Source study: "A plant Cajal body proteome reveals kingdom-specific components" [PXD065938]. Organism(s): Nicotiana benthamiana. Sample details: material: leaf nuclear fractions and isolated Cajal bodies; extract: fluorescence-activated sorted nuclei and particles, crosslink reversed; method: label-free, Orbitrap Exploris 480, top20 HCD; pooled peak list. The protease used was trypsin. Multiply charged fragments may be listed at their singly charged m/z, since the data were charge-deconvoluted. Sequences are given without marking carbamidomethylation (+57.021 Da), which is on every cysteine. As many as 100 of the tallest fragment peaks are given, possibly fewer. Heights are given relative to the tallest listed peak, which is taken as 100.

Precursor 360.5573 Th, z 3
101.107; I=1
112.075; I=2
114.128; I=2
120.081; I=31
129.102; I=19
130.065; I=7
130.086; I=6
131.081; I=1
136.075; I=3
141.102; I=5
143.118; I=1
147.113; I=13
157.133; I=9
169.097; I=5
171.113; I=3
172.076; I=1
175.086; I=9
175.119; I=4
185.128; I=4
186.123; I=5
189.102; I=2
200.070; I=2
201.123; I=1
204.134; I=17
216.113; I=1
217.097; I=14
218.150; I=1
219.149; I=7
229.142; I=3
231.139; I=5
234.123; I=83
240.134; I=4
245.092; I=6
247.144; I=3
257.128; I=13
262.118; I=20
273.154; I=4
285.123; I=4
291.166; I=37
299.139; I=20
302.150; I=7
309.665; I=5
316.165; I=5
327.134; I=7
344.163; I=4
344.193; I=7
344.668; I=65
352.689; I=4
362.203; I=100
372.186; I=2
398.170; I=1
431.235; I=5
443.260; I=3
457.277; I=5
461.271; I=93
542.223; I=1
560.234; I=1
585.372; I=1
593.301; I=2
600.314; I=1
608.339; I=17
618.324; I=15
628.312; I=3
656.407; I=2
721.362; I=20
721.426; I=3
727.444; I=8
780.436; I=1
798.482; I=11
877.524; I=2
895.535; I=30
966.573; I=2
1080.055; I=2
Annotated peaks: 895.535 is y10, 129.102 is y1-H2O, 147.113 is y1, 798.482 is y9, 157.133 is a2, 727.444 is y8, 130.086 is y1-NH3, 457.277 is y5, 185.128 is b2, 229.142 is y5^2+, 656.407 is y7, 966.573 is y11, 585.372 is y6, 201.123 is y2-NH3, 218.150 is y2, 101.107 is Imm-K
Peptide call: LAPAAAKPAAAK (prob. 90%)
PTMs: none; Backbone bonds with an ion: 9 of 11; Precursor neutral mass: 1078.650 Da; Residues whose order the peaks leave open: P8-A10